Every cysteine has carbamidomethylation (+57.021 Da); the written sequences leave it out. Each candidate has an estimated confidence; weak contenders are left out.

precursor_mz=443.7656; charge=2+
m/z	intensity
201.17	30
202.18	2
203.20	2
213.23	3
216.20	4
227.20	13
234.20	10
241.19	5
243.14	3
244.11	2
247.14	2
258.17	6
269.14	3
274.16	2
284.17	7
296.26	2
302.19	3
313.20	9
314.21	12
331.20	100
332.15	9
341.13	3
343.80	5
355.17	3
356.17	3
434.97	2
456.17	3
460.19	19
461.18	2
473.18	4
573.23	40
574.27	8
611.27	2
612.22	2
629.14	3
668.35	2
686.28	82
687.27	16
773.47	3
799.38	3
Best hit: SLLLEPSK (0.99)
Modified residues: none | Elemental formula: C40H71N9O13 | Explained intensity: 79% | Source protein: Phosphoribosylformylglycinamidine synthase subunit PurL (purL, P12042) | Species: Bacillus subtilis
Fragment ions: 331.20 = y3+, 686.28 = y6+, 573.23 = y5+, 201.17 = b2+, 460.19 = y4+, 687.27 = y6+ iso1, 314.21 = b3+, 234.20 = y2+, 313.20 = y3-H2O+, 574.27 = y5+ iso1, 343.80 = y6++, 216.20 = y2-H2O+, 296.26 = b3-H2O+, 461.18 = y4+ iso1, 668.35 = y6-H2O+

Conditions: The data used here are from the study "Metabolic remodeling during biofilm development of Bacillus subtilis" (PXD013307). The sample was prepared from Bacillus subtilis subsp. subtilis NCIB 3610 = ATCC 6051 = DSM 10. Experimental condition: strain: NCIB 3610; material: pellicle biofilm cells; time: 32 h. The digestion used trypsin. Fragmentation technique: HCD. MS2 resolution: low (0.5 m/z tolerance).